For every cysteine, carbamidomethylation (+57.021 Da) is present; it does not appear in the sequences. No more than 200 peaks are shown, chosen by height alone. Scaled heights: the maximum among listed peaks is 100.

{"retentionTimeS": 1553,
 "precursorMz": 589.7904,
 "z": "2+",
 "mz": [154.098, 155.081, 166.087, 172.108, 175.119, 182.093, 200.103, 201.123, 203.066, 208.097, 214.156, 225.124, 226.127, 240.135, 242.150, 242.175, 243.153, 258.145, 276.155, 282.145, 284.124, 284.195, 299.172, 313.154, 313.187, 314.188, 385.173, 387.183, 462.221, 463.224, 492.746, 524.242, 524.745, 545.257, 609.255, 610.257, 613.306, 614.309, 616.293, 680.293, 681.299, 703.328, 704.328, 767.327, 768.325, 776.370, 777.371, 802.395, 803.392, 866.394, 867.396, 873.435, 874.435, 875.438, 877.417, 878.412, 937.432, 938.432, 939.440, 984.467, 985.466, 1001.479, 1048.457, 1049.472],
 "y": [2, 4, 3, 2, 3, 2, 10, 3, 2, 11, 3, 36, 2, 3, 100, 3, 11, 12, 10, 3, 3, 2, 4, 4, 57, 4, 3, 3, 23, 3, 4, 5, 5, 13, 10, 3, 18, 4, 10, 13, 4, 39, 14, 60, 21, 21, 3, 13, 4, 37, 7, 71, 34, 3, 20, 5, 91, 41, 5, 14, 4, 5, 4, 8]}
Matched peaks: y2 276.16, y4 462.22, y5 609.26, y6 680.29, y7 767.33, y8 866.39, y9 937.43, b2 242.15, b3 313.19, y2-H2O 258.15, y5-CH4SO 545.26, y6-CH4SO 616.29, y7-CH4SO 703.33, y8-CH4SO 802.40, y9-CH4SO 873.44, y10-NH3 1048.46, y10-H2O^2 524.24, b2-NH3 225.12, a2 214.16, internal-QA-CO 172.11, internal-QA 200.10, internal-QAV 299.17, b2-NH3 M+1 226.13, b2 M+1 243.15, b3 M+1 314.19, y4 M+1 463.22, y10-H2O^2 M+1 524.75, y5 M+1 610.26, y6 M+1 681.30, y7-CH4SO M+1 704.33, y7 M+1 768.33, y8-CH4SO M+1 803.39, y8 M+1 867.40, y9-CH4SO M+1 874.44, y9-CH4SO M+2 875.44, y9 M+1 938.43, y9 M+2 939.44
First choice: IQAVSAM[+15.9949]GEEK - 99%
Modifications: oxidation on M7 | Chemical formula: C48H83N13O19S | Precursor mass error: +1.2 ppm | Bonds covered: 7 of 10 | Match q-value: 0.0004 | Measured neutral mass: 1177.566 Da | Stretches of unproven order: I1-Q2, G8-E9, E10-K11

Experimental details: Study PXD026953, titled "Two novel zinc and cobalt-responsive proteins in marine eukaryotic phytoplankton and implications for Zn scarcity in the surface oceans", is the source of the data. Proteolytic enzyme: trypsin. Acquisition was done on Q Exactive.